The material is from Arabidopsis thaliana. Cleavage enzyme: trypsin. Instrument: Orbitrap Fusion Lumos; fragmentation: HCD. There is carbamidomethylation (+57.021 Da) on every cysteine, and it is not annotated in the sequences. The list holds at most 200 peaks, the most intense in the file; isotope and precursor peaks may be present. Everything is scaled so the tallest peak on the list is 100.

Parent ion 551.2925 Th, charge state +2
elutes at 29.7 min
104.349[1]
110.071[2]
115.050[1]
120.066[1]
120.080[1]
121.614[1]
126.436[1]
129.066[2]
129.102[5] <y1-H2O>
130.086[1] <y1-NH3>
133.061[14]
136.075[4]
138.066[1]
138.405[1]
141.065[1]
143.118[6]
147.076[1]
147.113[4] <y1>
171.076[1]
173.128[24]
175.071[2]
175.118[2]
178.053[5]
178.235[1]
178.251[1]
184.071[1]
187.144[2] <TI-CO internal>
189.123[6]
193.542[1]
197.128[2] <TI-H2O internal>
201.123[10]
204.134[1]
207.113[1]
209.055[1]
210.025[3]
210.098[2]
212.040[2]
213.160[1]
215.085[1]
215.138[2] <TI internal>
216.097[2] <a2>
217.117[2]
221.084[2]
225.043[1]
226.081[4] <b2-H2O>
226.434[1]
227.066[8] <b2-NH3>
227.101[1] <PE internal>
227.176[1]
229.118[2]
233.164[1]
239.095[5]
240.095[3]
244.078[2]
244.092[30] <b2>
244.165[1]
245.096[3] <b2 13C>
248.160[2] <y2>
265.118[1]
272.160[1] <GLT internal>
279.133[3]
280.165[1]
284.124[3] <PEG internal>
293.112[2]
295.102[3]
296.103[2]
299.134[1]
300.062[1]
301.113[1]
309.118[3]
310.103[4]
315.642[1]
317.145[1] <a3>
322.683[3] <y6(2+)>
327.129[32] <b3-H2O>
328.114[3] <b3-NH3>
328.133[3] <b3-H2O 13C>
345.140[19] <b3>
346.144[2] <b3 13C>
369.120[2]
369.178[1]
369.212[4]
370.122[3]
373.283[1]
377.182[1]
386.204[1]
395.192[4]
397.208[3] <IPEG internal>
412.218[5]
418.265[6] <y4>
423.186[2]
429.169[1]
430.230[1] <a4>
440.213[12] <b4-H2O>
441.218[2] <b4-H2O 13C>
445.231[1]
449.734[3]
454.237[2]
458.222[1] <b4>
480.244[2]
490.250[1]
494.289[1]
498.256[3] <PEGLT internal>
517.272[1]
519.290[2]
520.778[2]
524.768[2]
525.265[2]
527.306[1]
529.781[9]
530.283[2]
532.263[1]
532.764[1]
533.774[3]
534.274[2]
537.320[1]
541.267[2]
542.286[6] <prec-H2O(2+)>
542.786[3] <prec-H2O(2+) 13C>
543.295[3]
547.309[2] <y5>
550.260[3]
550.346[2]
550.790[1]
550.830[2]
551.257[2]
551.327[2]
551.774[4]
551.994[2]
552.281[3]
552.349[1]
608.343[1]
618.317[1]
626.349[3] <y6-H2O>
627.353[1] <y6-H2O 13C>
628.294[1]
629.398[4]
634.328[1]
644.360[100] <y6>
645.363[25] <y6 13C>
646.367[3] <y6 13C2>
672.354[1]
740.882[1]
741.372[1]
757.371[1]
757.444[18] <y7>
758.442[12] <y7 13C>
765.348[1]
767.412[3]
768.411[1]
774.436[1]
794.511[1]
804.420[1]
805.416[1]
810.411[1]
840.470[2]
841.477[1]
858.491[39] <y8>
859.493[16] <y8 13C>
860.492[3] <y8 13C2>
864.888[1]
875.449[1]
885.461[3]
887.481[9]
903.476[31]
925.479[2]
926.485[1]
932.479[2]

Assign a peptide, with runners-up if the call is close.
DQTIPEGLTK
P(correct): 99%

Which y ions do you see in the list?
y1, y2, y4, y5, y6, y7 and y8.

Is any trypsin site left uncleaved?
None present.

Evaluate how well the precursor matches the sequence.
The m/z calculates to 551.2930, so the error is -0.8 ppm.